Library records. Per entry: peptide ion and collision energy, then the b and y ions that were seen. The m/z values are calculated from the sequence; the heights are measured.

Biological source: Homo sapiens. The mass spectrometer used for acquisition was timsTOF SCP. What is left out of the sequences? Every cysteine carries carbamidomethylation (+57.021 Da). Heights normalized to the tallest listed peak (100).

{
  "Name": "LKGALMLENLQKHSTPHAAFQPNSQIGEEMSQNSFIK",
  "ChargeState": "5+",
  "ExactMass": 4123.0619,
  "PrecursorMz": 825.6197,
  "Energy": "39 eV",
  "mass_to_charge": [542.261, 299.208, 494.297, 608.340, 370.245, 260.197, 823.431, 954.471, 670.392, 727.453, 1269.578, 614.369, 1083.623, 856.496, 736.399],
  "h": [100, 94, 74, 69, 60, 59, 48, 48, 45, 45, 45, 41, 41, 39, 10],
  "ann": ["y9++", "b3", "y4", "y5", "b4", "y2", "y7", "y8", "b12++", "b7", "y11", "b6", "b10", "b8", "y6"]
}

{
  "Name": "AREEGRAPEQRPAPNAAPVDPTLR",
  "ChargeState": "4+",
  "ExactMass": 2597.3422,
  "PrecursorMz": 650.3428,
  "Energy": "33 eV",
  "mass_to_charge": [486.303, 486.231, 543.252, 498.746, 865.938, 601.330, 797.452, 700.399, 868.489],
  "h": [100, 46, 46, 27, 26, 25, 17, 12, 4],
  "ann": ["y4", "b4", "b5", "b9++", "b16++", "y5", "y7", "y6", "y8"]
}

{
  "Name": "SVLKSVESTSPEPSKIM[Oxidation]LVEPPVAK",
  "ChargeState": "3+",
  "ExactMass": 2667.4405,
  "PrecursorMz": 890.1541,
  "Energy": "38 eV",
  "mass_to_charge": [300.192, 712.913, 1028.038, 671.348, 511.324, 622.822, 1015.048, 825.960, 1121.088, 640.366, 739.435, 835.454, 830.462, 1018.542, 614.387, 414.271, 999.554, 515.319, 869.476, 743.430, 931.509, 852.519],
  "h": [100, 92, 89, 86, 80, 76, 76, 72, 69, 67, 66, 59, 55, 53, 43, 40, 33, 26, 26, 25, 23, 12],
  "ann": ["b3", "y13++", "y19++", "b13++", "y5", "b12++", "b19++", "y15++", "y21++", "y6", "y7", "b16++", "b8", "b10", "b6", "y4", "y9", "b5", "y16++", "b7", "b9", "y8"]
}

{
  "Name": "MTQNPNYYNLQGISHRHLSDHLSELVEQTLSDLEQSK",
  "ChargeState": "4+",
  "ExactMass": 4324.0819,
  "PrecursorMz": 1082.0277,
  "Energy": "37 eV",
  "mass_to_charge": [362.203, 574.793, 233.095, 572.250, 719.357, 491.246, 475.197, 919.473, 806.389, 604.330, 1012.419],
  "h": [100, 98, 86, 64, 63, 62, 33, 25, 24, 14, 14],
  "ann": ["y3", "y10++", "b2", "b5", "y6", "y4", "b4", "y8", "y7", "y5", "b8"]
}

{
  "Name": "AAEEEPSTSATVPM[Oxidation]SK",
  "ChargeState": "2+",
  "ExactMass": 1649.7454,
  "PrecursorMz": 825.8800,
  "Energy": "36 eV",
  "mass_to_charge": [478.233, 401.167, 272.124, 627.262, 815.342, 577.301, 234.145, 678.349, 381.180, 530.209, 1121.551, 836.418, 1250.593],
  "h": [100, 71, 50, 38, 36, 36, 35, 32, 28, 25, 18, 13, 6],
  "ann": ["y4", "b4", "b3", "b6", "b8", "y5", "y2", "y6", "y3", "b5", "y11", "y8", "y12"]
}

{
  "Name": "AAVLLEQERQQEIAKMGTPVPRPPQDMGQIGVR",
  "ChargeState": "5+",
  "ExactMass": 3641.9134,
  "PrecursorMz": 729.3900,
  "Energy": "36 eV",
  "mass_to_charge": [823.943, 1068.064, 725.883, 902.978, 999.028, 444.293, 633.844, 599.306, 274.187, 355.234, 1197.604, 677.356, 760.413, 629.373, 875.440, 1010.563, 597.361, 874.467, 790.426, 854.473],
  "h": [100, 56, 52, 46, 41, 38, 38, 34, 32, 30, 29, 26, 25, 24, 21, 20, 19, 19, 13, 6],
  "ann": ["y15++", "y20++", "y13++", "y17++", "b18++", "y4", "b11++", "y11++", "y2", "b4", "y11", "y12++", "y7", "y6", "y8", "b9", "b6", "y16++", "b14++", "b15++"]
}

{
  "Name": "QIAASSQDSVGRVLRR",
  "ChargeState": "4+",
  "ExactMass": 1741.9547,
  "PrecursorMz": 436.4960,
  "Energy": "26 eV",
  "mass_to_charge": [706.878, 593.344, 471.801, 529.315, 715.895, 428.285, 242.150, 378.751, 636.860, 751.413, 331.220, 680.376, 543.373, 686.347],
  "h": [100, 77, 70, 67, 61, 58, 55, 55, 53, 38, 33, 33, 26, 25],
  "ann": ["b14++", "y10++", "y8++", "y9++", "y13++", "y7++", "b2", "y6++", "y11++", "y14++", "y2", "y12++", "y4", "b7"]
}

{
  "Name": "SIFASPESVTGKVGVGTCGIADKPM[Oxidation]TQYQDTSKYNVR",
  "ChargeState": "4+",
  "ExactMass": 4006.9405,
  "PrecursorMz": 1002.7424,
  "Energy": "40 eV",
  "mass_to_charge": [937.957, 506.261, 873.909, 434.238, 551.294, 348.192, 388.230, 637.312, 419.229, 701.341, 1110.554, 819.388, 603.314],
  "h": [100, 92, 74, 72, 69, 60, 60, 47, 40, 40, 31, 29, 22],
  "ann": ["y15++", "b5", "y14++", "y7++", "y4", "b3", "y3", "y10++", "b4", "y11++", "y9", "b8", "b6"]
}

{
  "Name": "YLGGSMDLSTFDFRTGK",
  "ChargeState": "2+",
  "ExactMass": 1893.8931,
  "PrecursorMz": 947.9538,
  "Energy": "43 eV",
  "mass_to_charge": [277.155, 608.352, 723.378, 724.297, 461.283, 609.270, 1417.678, 837.381, 971.495, 478.230, 1058.526],
  "h": [100, 55, 35, 30, 27, 27, 22, 20, 17, 12, 8],
  "ann": ["b2", "y5", "y6", "b7", "y4", "b6", "y12", "b8", "y8", "b5", "y9"]
}

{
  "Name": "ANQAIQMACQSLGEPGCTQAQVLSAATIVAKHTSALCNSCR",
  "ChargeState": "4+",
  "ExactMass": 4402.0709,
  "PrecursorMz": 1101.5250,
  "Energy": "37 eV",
  "mass_to_charge": [385.183, 859.427, 988.434, 626.326, 1030.522, 757.366, 498.267, 973.980, 314.146, 828.403, 696.255, 1503.715],
  "h": [100, 87, 85, 79, 72, 71, 64, 60, 50, 50, 31, 27],
  "ann": ["b4", "y15++", "b9", "b6", "y19++", "b7", "b5", "y18++", "b3", "b8", "y5", "y13"]
}

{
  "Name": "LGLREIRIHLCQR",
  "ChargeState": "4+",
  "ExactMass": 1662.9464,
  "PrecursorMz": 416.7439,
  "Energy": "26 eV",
  "mass_to_charge": [576.292, 544.838, 463.208, 303.178, 440.298, 357.179, 612.835, 419.767, 476.309, 681.395, 548.314, 713.351, 682.425, 569.341, 826.435],
  "h": [100, 96, 63, 57, 49, 49, 43, 37, 34, 25, 24, 23, 23, 17, 16],
  "ann": ["y4", "b9++", "y3", "y2", "b4", "y5++", "y9++", "b7++", "b8++", "b11++", "y8++", "y5", "b6", "b5", "y6"]
}

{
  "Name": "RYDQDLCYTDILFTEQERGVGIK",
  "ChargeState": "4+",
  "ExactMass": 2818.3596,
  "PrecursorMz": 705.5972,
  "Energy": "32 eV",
  "mass_to_charge": [678.284, 688.880, 558.804, 396.188, 632.338, 435.199, 629.409, 951.399, 317.218, 934.991, 886.510, 745.422, 1015.007, 802.936, 563.257, 791.368],
  "h": [100, 72, 63, 60, 60, 52, 49, 48, 45, 45, 44, 39, 38, 38, 27, 18],
  "ann": ["b5", "y12++", "y10++", "b6++", "y11++", "b3", "y6", "b7", "y3", "y16++", "y8", "y13++", "y17++", "y14++", "b4", "b6"]
}